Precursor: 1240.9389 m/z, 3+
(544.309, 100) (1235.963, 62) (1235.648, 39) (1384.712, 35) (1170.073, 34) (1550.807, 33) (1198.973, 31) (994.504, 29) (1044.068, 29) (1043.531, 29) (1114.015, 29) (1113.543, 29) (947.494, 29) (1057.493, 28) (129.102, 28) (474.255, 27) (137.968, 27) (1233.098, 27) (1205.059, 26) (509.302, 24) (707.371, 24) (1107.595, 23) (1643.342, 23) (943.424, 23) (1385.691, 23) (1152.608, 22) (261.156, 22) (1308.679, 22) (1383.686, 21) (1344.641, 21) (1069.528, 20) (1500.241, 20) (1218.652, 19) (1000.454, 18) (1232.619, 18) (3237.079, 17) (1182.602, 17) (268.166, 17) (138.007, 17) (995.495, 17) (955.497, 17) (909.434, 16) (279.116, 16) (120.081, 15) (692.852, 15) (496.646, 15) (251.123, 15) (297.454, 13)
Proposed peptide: MFTTDLNKAFDRDDVDNLLLSNLNFTYPSVNK - 0.90
PTMs: none | Chemical formula: C165H254N42O54S | Precursor error: -5.2 ppm | Intensity explained: 26% | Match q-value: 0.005 | Protein's organism: Cellulophaga lytica | Neutral mass: 3719.795 Da | Residues the ladder does not order: M1-F2, T3-K8, A9-L20, S21-N22, F25-T26, P28-V30, N31-K32
Ion assignments:
544.309	y5
129.102	y1-H2O
707.371	y6
1385.691	y24++
261.156	y2
1383.686	y12
1069.528	y9
1182.602	y10
955.497	y8
279.116	b2
120.081	immonium F
251.123	a2

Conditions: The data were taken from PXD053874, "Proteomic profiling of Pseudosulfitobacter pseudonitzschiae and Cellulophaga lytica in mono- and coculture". The study's record names Cellulophaga lytica and Pseudosulfitobacter pseudonitzschiae. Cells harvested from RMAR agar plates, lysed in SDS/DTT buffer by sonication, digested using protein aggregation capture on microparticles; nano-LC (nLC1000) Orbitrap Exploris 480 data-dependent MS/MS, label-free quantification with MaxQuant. Sample details: material: cells from agar colonies; medium: RMAR agar (1.2% agar). The proteins were cleaved with trypsin. Data were collected with HCD fragmentation on Orbitrap Exploris 480.